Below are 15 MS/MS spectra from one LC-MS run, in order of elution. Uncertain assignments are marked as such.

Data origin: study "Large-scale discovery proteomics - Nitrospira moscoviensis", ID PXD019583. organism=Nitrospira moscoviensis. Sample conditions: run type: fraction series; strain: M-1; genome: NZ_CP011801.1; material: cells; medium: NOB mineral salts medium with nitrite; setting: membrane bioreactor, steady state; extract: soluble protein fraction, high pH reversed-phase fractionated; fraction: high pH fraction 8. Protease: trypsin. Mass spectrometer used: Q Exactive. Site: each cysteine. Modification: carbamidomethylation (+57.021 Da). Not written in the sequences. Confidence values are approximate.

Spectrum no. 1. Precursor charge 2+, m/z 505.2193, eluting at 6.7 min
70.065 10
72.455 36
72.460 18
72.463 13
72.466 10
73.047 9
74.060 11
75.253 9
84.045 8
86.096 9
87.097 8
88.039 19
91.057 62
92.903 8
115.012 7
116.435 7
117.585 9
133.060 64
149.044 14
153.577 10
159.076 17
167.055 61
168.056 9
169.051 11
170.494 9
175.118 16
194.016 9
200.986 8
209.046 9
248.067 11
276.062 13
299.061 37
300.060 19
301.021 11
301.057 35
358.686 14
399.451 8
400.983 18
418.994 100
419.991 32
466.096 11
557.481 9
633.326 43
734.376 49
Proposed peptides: {"DCTGSTNVR": "90%"}
Molecular formula: C37H64N14O17S; Precursor error: -5.4 ppm
Fragment matches:
70.065 10 ?
72.455 36 ?
72.460 18 ?
72.463 13 ?
72.466 10 ?
73.047 9 ?
74.060 11 imm(T)
75.253 9 ?
84.045 8 ?
86.096 9 ?
87.097 8 ?
88.039 19 a1+
91.057 62 ?
92.903 8 ?
115.012 7 ?
116.435 7 ?
117.585 9 ?
133.060 64 ?
149.044 14 ?
153.577 10 ?
159.076 17 ?
167.055 61 ?
168.056 9 ?
169.051 11 ?
170.494 9 ?
175.118 16 y1+
194.016 9 ?
200.986 8 ?
209.046 9 ?
248.067 11 a2+
276.062 13 b2+
299.061 37 ?
300.060 19 ?
301.021 11 ?
301.057 35 ?
358.686 14 y7-H2O++
399.451 8 ?
400.983 18 ?
418.994 100 ?
419.991 32 ?
466.096 11 ?
557.481 9 ?
633.326 43 y6+
734.376 49 y7+

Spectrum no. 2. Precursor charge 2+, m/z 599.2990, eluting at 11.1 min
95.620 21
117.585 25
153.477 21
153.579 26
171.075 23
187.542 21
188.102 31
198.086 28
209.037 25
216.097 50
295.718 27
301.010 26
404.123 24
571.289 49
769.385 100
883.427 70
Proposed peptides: {"NTVNPTPNGQR": "90%"}
Molecular formula: C48H80N18O18; Precursor error: -5.3 ppm
Fragment matches:
95.620 21 ?
117.585 25 ?
153.477 21 ?
153.579 26 ?
171.075 23 ?
187.542 21 ?
188.102 31 a2+
198.086 28 b2-H2O+
209.037 25 ?
216.097 50 b2+
295.718 27 ?
301.010 26 ?
404.123 24 ?
571.289 49 y5+
769.385 100 y7+
883.427 70 y8+

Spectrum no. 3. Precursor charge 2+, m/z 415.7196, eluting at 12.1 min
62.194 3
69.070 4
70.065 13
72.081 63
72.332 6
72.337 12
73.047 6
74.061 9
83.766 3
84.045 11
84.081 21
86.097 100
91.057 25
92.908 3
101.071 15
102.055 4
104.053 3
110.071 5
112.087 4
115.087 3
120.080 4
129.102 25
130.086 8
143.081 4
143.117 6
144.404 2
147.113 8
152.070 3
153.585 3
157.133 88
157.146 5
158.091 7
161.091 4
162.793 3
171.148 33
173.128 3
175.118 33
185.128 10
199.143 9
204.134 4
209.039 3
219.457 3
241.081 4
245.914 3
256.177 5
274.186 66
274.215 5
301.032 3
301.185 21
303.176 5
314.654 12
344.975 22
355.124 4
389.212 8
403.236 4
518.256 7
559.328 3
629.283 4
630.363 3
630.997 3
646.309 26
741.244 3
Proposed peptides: {"AIQEDVR": "99%"}
Molecular formula: C34H59N11O13; Precursor error: -5.7 ppm
Fragment matches:
62.194 3 ?
69.070 4 ?
70.065 13 ?
72.081 63 imm(V)
72.332 6 ?
72.337 12 ?
73.047 6 ?
74.061 9 ?
83.766 3 ?
84.045 11 imm(E-H2O)
84.081 21 ?
86.097 100 imm(L/I)
91.057 25 ?
92.908 3 ?
101.071 15 imm(Q)
102.055 4 imm(E)
104.053 3 ?
110.071 5 ?
112.087 4 imm(R-NH3)
115.087 3 ?
120.080 4 ?
129.102 25 ?
130.086 8 ?
143.081 4 ?
143.117 6 ?
144.404 2 ?
147.113 8 ?
152.070 3 ?
153.585 3 ?
157.133 88 a2+
157.146 5 ?
158.091 7 y1-NH3+
161.091 4 ?
162.793 3 ?
171.148 33 ?
173.128 3 ?
175.118 33 y1+
185.128 10 b2+
199.143 9 ?
204.134 4 ?
209.039 3 ?
219.457 3 ?
241.081 4 ?
245.914 3 ?
256.177 5 y2-H2O+
274.186 66 y2+
274.215 5 ?
301.032 3 ?
301.185 21 ?
303.176 5 ?
314.654 12 y5-H2O++
344.975 22 ?
355.124 4 ?
389.212 8 y3+
403.236 4 ?
518.256 7 y4+
559.328 3 ?
629.283 4 y5-NH3+
630.363 3 ?
630.997 3 ?
646.309 26 y5+
741.244 3 ?

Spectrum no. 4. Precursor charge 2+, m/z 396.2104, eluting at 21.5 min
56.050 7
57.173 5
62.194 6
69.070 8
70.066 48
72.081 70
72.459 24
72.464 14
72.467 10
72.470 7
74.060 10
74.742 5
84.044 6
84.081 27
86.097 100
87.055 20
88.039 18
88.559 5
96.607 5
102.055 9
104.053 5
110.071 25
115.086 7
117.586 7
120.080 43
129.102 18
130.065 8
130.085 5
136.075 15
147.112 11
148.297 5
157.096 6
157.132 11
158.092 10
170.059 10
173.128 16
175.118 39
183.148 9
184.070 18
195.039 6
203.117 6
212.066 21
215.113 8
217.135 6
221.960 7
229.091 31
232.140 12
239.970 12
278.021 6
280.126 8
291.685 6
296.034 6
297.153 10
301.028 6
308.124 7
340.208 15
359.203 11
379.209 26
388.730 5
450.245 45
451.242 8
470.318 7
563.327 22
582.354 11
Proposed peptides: {"NNIAFGR": "99%"}
Molecular formula: C34H54N12O10; Precursor error: -3.0 ppm
Fragment matches:
56.050 7 ?
57.173 5 ?
62.194 6 ?
69.070 8 ?
70.066 48 ?
72.081 70 ?
72.459 24 ?
72.464 14 ?
72.467 10 ?
72.470 7 ?
74.060 10 ?
74.742 5 ?
84.044 6 ?
84.081 27 ?
86.097 100 imm(L/I)
87.055 20 a1+
88.039 18 ?
88.559 5 ?
96.607 5 ?
102.055 9 ?
104.053 5 ?
110.071 25 ?
115.086 7 ?
117.586 7 ?
120.080 43 imm(F)
129.102 18 ?
130.065 8 ?
130.085 5 ?
136.075 15 ?
147.112 11 ?
148.297 5 ?
157.096 6 ?
157.132 11 ?
158.092 10 y1-NH3+
170.059 10 ?
173.128 16 ?
175.118 39 y1+
183.148 9 ?
184.070 18 ?
195.039 6 ?
203.117 6 ?
212.066 21 b2-NH3+
215.113 8 y2-NH3+
217.135 6 ?
221.960 7 ?
229.091 31 b2+
232.140 12 y2+
239.970 12 ?
278.021 6 ?
280.126 8 ?
291.685 6 ?
296.034 6 ?
297.153 10 ?
301.028 6 ?
308.124 7 ?
340.208 15 ?
359.203 11 ?
379.209 26 y3+
388.730 5 ?
450.245 45 y4+
451.242 8 ?
470.318 7 ?
563.327 22 y5+
582.354 11 ?

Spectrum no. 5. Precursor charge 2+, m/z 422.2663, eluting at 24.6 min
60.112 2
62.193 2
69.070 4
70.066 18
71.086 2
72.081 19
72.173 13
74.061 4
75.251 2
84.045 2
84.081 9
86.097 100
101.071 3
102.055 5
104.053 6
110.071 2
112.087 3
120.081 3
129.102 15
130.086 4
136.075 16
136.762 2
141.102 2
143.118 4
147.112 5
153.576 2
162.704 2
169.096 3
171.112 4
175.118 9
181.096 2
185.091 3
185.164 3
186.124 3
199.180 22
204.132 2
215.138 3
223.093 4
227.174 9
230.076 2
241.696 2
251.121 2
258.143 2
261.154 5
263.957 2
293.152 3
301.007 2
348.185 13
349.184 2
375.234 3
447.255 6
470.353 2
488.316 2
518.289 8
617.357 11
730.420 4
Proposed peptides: {"ILVAVSGGK": "99%"}
Molecular formula: C38H70N10O11; Precursor error: -5.3 ppm
Fragment matches:
60.112 2 ?
62.193 2 ?
69.070 4 ?
70.066 18 ?
71.086 2 ?
72.081 19 imm(V)
72.173 13 ?
74.061 4 ?
75.251 2 ?
84.045 2 ?
84.081 9 imm(K-NH3)
86.097 100 imm(L/I)
101.071 3 ?
102.055 5 ?
104.053 6 ?
110.071 2 ?
112.087 3 ?
120.081 3 ?
129.102 15 y1-H2O+
130.086 4 y1-NH3+
136.075 16 ?
136.762 2 ?
141.102 2 ?
143.118 4 int VA-CO
147.112 5 y1+
153.576 2 ?
162.704 2 ?
169.096 3 ?
171.112 4 int VA
175.118 9 ?
181.096 2 ?
185.091 3 ?
185.164 3 ?
186.124 3 y2-H2O+
199.180 22 a2+
204.132 2 y2+
215.138 3 ?
223.093 4 ?
227.174 9 b2+
230.076 2 ?
241.696 2 ?
251.121 2 ?
258.143 2 int AVS
261.154 5 y3+
263.957 2 ?
293.152 3 ?
301.007 2 ?
348.185 13 y4+
349.184 2 ?
375.234 3 ?
447.255 6 y5+
470.353 2 ?
488.316 2 ?
518.289 8 y6+
617.357 11 y7+
730.420 4 ?

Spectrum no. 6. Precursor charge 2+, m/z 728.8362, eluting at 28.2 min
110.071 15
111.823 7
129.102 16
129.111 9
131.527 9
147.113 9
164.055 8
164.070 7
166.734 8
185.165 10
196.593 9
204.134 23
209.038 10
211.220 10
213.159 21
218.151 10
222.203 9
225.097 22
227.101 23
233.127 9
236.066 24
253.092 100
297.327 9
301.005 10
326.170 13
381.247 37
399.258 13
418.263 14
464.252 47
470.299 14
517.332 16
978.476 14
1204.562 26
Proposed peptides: {"DHPEVVNSDPYGK": "90%"}
Molecular formula: C63H93N17O23; Precursor error: -3.6 ppm
Fragment matches:
110.071 15 imm(H)
111.823 7 ?
129.102 16 y1-H2O+
129.111 9 ?
131.527 9 ?
147.113 9 y1+
164.055 8 ?
164.070 7 ?
166.734 8 ?
185.165 10 ?
196.593 9 ?
204.134 23 y2+
209.038 10 ?
211.220 10 ?
213.159 21 ?
218.151 10 ?
222.203 9 ?
225.097 22 a2+
227.101 23 int PE
233.127 9 ?
236.066 24 ?
253.092 100 b2+
297.327 9 ?
301.005 10 ?
326.170 13 int PEV
381.247 37 ?
399.258 13 ?
418.263 14 ?
464.252 47 y4+
470.299 14 ?
517.332 16 ?
978.476 14 y9+
1204.562 26 y11+

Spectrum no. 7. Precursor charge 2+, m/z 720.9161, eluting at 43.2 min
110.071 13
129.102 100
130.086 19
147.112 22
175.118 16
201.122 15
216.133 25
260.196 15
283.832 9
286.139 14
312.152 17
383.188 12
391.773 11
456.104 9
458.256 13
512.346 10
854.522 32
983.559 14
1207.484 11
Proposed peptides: {"LSKEEPVDAVLIK": "90%"}
Molecular formula: C65H113N15O21; Precursor error: -4.1 ppm
Fragment matches:
110.071 13 ?
129.102 100 y1-H2O+
130.086 19 y1-NH3+
147.112 22 y1+
175.118 16 ?
201.122 15 b2+
216.133 25 ?
260.196 15 y2+
283.832 9 ?
286.139 14 int VDA
312.152 17 int PVD
383.188 12 int PVDA
391.773 11 ?
456.104 9 ?
458.256 13 b4+
512.346 10 ?
854.522 32 y8+
983.559 14 y9+
1207.484 11 ?

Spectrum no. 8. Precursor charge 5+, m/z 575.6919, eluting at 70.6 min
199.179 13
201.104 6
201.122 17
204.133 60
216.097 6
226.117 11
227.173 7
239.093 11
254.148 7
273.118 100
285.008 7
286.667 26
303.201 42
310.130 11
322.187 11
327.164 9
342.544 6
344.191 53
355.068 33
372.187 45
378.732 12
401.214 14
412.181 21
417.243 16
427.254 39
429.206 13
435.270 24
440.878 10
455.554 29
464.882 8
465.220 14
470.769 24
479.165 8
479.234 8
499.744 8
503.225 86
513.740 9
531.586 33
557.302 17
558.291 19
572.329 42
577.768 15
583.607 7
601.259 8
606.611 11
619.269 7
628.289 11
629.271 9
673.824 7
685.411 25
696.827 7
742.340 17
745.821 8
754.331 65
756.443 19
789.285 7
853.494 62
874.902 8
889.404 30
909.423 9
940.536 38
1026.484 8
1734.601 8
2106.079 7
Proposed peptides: {"GNDRGELFHQTHDIAGSVSPALHLFR": "99%"}
Molecular formula: C126H192N40O38; Precursor error: -3.1 ppm
Fragment matches:
199.179 13 ?
201.104 6 ?
201.122 17 ?
204.133 60 ?
216.097 6 int AGS
226.117 11 ?
227.173 7 ?
239.093 11 ?
254.148 7 ?
273.118 100 ?
285.008 7 ?
286.667 26 y4++
303.201 42 ?
310.130 11 ?
322.187 11 y2+
327.164 9 ?
342.544 6 ?
344.191 53 ?
355.068 33 ?
372.187 45 ?
378.732 12 y6++
401.214 14 ?
412.181 21 ?
417.243 16 ?
427.254 39 y7++
429.206 13 ?
435.270 24 y3+
440.878 10 ?
455.554 29 ?
464.882 8 b12+++
465.220 14 ?
470.769 24 y8++
479.165 8 ?
479.234 8 ?
499.744 8 ?
503.225 86 b13+++
513.740 9 b9++
531.586 33 ?
557.302 17 ?
558.291 19 ?
572.329 42 y4+
577.768 15 b10++
583.607 7 b16+++
601.259 8 ?
606.611 11 ?
619.269 7 ?
628.289 11 b11++
629.271 9 b6+
673.824 7 ?
685.411 25 y5+
696.827 7 b12++
742.340 17 b7+
745.821 8 b13-NH3++
754.331 65 b13++
756.443 19 y6+
789.285 7 ?
853.494 62 y7+
874.902 8 b16++
889.404 30 b8+
909.423 9 b17-H2O++
940.536 38 y8+
1026.484 8 b9+
1734.601 8 ?
2106.079 7 ?

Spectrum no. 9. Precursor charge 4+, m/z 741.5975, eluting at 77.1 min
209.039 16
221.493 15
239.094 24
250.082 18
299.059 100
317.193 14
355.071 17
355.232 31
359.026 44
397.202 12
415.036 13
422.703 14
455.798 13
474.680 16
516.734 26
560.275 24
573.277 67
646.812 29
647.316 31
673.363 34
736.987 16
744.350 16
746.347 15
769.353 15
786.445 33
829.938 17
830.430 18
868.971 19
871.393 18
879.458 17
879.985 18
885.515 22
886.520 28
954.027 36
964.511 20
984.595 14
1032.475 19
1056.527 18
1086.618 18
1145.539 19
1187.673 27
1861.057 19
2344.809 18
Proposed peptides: {"DNGHAHLVMGLFLAQSGQSEQSMQSYK": "60%"}
Fragment matches:
209.039 16 ?
221.493 15 ?
239.094 24 b5-H2O++
250.082 18 ?
299.059 100 ?
317.193 14 ?
355.071 17 ?
355.232 31 ?
359.026 44 ?
397.202 12 y3+
415.036 13 ?
422.703 14 b8++
455.798 13 ?
474.680 16 ?
516.734 26 b10++
560.275 24 ?
573.277 67 b11++
646.812 29 b12++
647.316 31 b12++ isotope
673.363 34 ?
736.987 16 ?
744.350 16 ?
746.347 15 ?
769.353 15 ?
786.445 33 ?
829.938 17 ?
830.430 18 ?
868.971 19 ?
871.393 18 y7+
879.458 17 ?
879.985 18 ?
885.515 22 ?
886.520 28 ?
954.027 36 ?
964.511 20 ?
984.595 14 ?
1032.475 19 b10+
1056.527 18 ?
1086.618 18 ?
1145.539 19 b11+
1187.673 27 ?
1861.057 19 ?
2344.809 18 ?

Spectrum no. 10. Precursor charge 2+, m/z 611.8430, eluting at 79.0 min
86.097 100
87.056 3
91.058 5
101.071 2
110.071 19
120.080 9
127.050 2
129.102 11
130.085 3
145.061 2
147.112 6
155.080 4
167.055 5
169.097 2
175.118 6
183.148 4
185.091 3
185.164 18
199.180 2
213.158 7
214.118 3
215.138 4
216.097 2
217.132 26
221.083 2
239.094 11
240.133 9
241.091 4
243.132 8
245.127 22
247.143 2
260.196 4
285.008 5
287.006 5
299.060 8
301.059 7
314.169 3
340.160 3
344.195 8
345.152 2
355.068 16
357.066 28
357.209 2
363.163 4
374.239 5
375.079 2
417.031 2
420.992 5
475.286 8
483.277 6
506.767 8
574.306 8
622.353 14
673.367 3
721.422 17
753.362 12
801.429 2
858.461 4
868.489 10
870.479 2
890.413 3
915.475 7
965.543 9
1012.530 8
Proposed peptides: {"GSLPFVFTNLK": "99%"}
Molecular formula: C59H91N13O15; Precursor error: -3.5 ppm
Fragment matches:
86.097 100 imm(L/I)
87.056 3 imm(N)
91.058 5 ?
101.071 2 ?
110.071 19 ?
120.080 9 imm(F)
127.050 2 b2-H2O+
129.102 11 y1-H2O+
130.085 3 y1-NH3+
145.061 2 b2+
147.112 6 y1+
155.080 4 ?
167.055 5 ?
169.097 2 ?
175.118 6 ?
183.148 4 ?
185.091 3 ?
185.164 18 ?
199.180 2 ?
213.158 7 ?
214.118 3 ?
215.138 4 ?
216.097 2 ?
217.132 26 ?
221.083 2 ?
239.094 11 ?
240.133 9 b3-H2O+
241.091 4 ?
243.132 8 ?
245.127 22 ?
247.143 2 ?
260.196 4 y2+
285.008 5 ?
287.006 5 ?
299.060 8 ?
301.059 7 ?
314.169 3 ?
340.160 3 ?
344.195 8 int PFV
345.152 2 int FTN-H2O
355.068 16 ?
357.066 28 ?
357.209 2 y3-NH3+
363.163 4 int FTN
374.239 5 y3+
375.079 2 ?
417.031 2 ?
420.992 5 ?
475.286 8 y4+
483.277 6 y8++
506.767 8 ?
574.306 8 ?
622.353 14 y5+
673.367 3 ?
721.422 17 y6+
753.362 12 ?
801.429 2 ?
858.461 4 ?
868.489 10 y7+
870.479 2 ?
890.413 3 ?
915.475 7 ?
965.543 9 y8+
1012.530 8 ?

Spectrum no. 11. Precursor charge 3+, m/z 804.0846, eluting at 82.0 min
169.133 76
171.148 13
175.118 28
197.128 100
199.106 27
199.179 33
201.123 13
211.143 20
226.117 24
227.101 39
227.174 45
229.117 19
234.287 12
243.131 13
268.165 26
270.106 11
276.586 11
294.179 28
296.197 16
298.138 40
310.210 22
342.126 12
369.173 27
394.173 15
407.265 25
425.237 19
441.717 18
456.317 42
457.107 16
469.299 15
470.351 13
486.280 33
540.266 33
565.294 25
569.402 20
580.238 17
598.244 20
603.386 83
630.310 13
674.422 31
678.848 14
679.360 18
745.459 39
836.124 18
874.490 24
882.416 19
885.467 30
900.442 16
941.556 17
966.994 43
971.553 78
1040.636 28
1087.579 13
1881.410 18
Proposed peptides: {"QAAGTEGLATPVVEDPEAAPVIFK": "90%"}
Molecular formula: C108H172N26O36; Precursor error: -4.5 ppm
Fragment matches:
169.133 76 ?
171.148 13 ?
175.118 28 ?
197.128 100 ?
199.106 27 ?
199.179 33 ?
201.123 13 ?
211.143 20 ?
226.117 24 ?
227.101 39 ?
227.174 45 ?
229.117 19 ?
234.287 12 ?
243.131 13 ?
268.165 26 int APV
270.106 11 ?
276.586 11 ?
294.179 28 y2+
296.197 16 int PVV
298.138 40 int PEA
310.210 22 int PVI
342.126 12 int EDP
369.173 27 int PEAA
394.173 15 ?
407.265 25 y3+
425.237 19 int PVVE
441.717 18 ?
456.317 42 ?
457.107 16 ?
469.299 15 ?
470.351 13 ?
486.280 33 y9++
540.266 33 int PVVED
565.294 25 int PEAAPV
569.402 20 ?
580.238 17 ?
598.244 20 b7-NH3+
603.386 83 y5+
630.310 13 ?
674.422 31 y6+
678.848 14 ?
679.360 18 ?
745.459 39 y7+
836.124 18 ?
874.490 24 ?
882.416 19 ?
885.467 30 ?
900.442 16 b10+
941.556 17 ?
966.994 43 ?
971.553 78 y9+
1040.636 28 ?
1087.579 13 ?
1881.410 18 ?

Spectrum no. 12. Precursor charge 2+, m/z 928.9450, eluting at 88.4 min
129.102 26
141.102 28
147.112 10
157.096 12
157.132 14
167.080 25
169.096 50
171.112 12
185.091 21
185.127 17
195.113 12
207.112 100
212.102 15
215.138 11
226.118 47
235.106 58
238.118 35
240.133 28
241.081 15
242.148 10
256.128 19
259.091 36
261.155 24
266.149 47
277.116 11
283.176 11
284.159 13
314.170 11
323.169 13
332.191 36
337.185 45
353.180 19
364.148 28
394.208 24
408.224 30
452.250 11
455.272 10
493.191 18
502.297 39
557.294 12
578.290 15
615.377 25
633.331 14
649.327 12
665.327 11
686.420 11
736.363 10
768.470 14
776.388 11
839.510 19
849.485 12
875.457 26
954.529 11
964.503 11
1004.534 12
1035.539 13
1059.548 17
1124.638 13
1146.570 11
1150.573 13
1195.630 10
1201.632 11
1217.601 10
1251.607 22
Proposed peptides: {"SFEELTDADYALGLANK": "99%"}
Molecular formula: C82H125N19O30; Precursor error: -4.6 ppm
Fragment matches:
129.102 26 y1-H2O+
141.102 28 ?
147.112 10 y1+
157.096 12 ?
157.132 14 ?
167.080 25 ?
169.096 50 ?
171.112 12 ?
185.091 21 ?
185.127 17 ?
195.113 12 ?
207.112 100 a2+
212.102 15 ?
215.138 11 ?
226.118 47 ?
235.106 58 b2+
238.118 35 ?
240.133 28 ?
241.081 15 ?
242.148 10 int ALG
256.128 19 ?
259.091 36 ?
261.155 24 y2+
266.149 47 ?
277.116 11 ?
283.176 11 ?
284.159 13 ?
314.170 11 ?
323.169 13 ?
332.191 36 y3+
337.185 45 ?
353.180 19 ?
364.148 28 b3+
394.208 24 ?
408.224 30 ?
452.250 11 ?
455.272 10 ?
493.191 18 b4+
502.297 39 y5+
557.294 12 ?
578.290 15 ?
615.377 25 y6+
633.331 14 ?
649.327 12 ?
665.327 11 ?
686.420 11 y7+
736.363 10 ?
768.470 14 ?
776.388 11 ?
839.510 19 ?
849.485 12 y8+
875.457 26 ?
954.529 11 ?
964.503 11 y9+
1004.534 12 ?
1035.539 13 y10+
1059.548 17 ?
1124.638 13 ?
1146.570 11 ?
1150.573 13 y11+
1195.630 10 ?
1201.632 11 ?
1217.601 10 ?
1251.607 22 y12+

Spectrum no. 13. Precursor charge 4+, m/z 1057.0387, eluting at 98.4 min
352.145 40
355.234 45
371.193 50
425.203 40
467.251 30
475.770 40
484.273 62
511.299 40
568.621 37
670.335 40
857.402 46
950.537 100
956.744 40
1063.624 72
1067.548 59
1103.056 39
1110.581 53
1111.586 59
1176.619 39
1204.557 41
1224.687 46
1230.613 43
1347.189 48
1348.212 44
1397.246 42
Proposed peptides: {"LIQELAYGSGNVGMVGGQVFDIQAENKDIDLPTLQNIHK": "60%"}
Fragment matches:
352.145 40 ?
355.234 45 b3+
371.193 50 int IQE
425.203 40 ?
467.251 30 b4-NH3+
475.770 40 y8++
484.273 62 b4+
511.299 40 y4+
568.621 37 ?
670.335 40 ?
857.402 46 ?
950.537 100 y8+
956.744 40 ?
1063.624 72 y9+
1067.548 59 ?
1103.056 39 ?
1110.581 53 ?
1111.586 59 ?
1176.619 39 y20++
1204.557 41 ?
1224.687 46 ?
1230.613 43 ?
1347.189 48 y24++
1348.212 44 ?
1397.246 42 ?

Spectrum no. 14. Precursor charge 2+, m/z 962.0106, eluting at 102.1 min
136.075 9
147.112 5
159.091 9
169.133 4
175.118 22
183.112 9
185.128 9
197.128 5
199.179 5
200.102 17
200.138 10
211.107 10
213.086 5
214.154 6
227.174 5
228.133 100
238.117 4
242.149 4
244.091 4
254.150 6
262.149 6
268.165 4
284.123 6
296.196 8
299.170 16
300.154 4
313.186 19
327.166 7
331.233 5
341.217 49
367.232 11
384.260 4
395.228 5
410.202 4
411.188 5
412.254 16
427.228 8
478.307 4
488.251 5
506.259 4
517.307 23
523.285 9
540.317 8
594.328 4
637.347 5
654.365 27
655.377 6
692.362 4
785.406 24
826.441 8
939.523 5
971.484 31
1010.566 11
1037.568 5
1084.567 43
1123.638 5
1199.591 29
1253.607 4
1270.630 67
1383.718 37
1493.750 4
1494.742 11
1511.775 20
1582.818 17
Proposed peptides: {"LNLAQIADLWMHGSVVR": "99%"}
Molecular formula: C86H139N25O23S; Precursor error: -6.8 ppm
Fragment matches:
136.075 9 ?
147.112 5 ?
159.091 9 imm(W)
169.133 4 ?
175.118 22 y1+
183.112 9 ?
185.128 9 int LA
197.128 5 ?
199.179 5 ?
200.102 17 int AQ
200.138 10 a2+
211.107 10 b2-NH3+
213.086 5 ?
214.154 6 int QI-CO
227.174 5 ?
228.133 100 b2+
238.117 4 ?
242.149 4 int QI
244.091 4 ?
254.150 6 ?
262.149 6 ?
268.165 4 ?
284.123 6 ?
296.196 8 ?
299.170 16 int NLA
300.154 4 int IAD
313.186 19 int LAQ
327.166 7 ?
331.233 5 ?
341.217 49 b3+
367.232 11 ?
384.260 4 a4+
395.228 5 b4-NH3+
410.202 4 ?
411.188 5 ?
412.254 16 b4+
427.228 8 int NLAQ
478.307 4 ?
488.251 5 ?
506.259 4 ?
517.307 23 y5+
523.285 9 b5-NH3+
540.317 8 b5+
594.328 4 ?
637.347 5 ?
654.365 27 y6+
655.377 6 ?
692.362 4 y12++
785.406 24 y7+
826.441 8 ?
939.523 5 ?
971.484 31 y8+
1010.566 11 ?
1037.568 5 ?
1084.567 43 y9+
1123.638 5 ?
1199.591 29 y10+
1253.607 4 y11-NH3+
1270.630 67 y11+
1383.718 37 y12+
1493.750 4 y13-H2O+
1494.742 11 y13-NH3+
1511.775 20 y13+
1582.818 17 y14+

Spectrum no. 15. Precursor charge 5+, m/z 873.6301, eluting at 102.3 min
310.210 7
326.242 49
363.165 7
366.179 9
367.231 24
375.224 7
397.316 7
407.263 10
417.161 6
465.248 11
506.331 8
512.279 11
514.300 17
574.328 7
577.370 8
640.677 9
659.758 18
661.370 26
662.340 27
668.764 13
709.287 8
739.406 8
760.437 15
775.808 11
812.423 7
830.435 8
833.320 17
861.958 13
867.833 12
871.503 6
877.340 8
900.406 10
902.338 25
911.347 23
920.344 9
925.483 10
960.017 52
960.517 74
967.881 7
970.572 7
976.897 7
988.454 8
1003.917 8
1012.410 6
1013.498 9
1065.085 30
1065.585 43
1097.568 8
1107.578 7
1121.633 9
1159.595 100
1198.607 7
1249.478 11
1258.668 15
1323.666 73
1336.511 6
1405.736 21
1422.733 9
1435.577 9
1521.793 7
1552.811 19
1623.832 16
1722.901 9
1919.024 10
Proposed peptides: {"YAQTGAHCSGSESVDDSSLAVLPIPVVAFFVPHWNLHDIK": "99%"}
Molecular formula: C198H295N51O59S; Precursor error: -5.3 ppm
Fragment matches:
310.210 7 int VLP
326.242 49 ?
363.165 7 b3+
366.179 9 int AFF
367.231 24 int PVVA
375.224 7 y3+
397.316 7 ?
407.263 10 int PIPV
417.161 6 int SVDD
465.248 11 int VAFF
506.331 8 int PIPVV
512.279 11 y4+
514.300 17 int PVVAF
574.328 7 ?
577.370 8 int PIPVVA
640.677 9 ?
659.758 18 b13-H2O++
661.370 26 int PVVAFF
662.340 27 ?
668.764 13 b13++
709.287 8 b14-H2O++
739.406 8 y6+
760.437 15 ?
775.808 11 b15++
812.423 7 y13++
830.435 8 ?
833.320 17 b16++
861.958 13 y14++
867.833 12 b17-H2O++
871.503 6 y23+++
877.340 8 ?
900.406 10 ?
902.338 25 ?
911.347 23 b18-H2O++
920.344 9 b18++
925.483 10 y7+
960.017 52 y16++
960.517 74 y16++ isotope
967.881 7 b19-H2O++
970.572 7 ?
976.897 7 b19++
988.454 8 ?
1003.917 8 b20-NH3++
1012.410 6 b20++
1013.498 9 ?
1065.085 30 y18++
1065.585 43 y18++ isotope
1097.568 8 ?
1107.578 7 ?
1121.633 9 y19++
1159.595 100 y9+
1198.607 7 ?
1249.478 11 b12+
1258.668 15 y10+
1323.666 73 ?
1336.511 6 b13+
1405.736 21 y11+
1422.733 9 ?
1435.577 9 b14+
1521.793 7 ?
1552.811 19 y12+
1623.832 16 y13+
1722.901 9 y14+
1919.024 10 y16+
Further peaks fit a co-eluting peptide: LIVVPEFNYVGWLAK (2+), giving 326.242 b3+ | 574.328 y5+ | 1097.568 y9+ | 1323.666 y11+ | 1422.733 y12+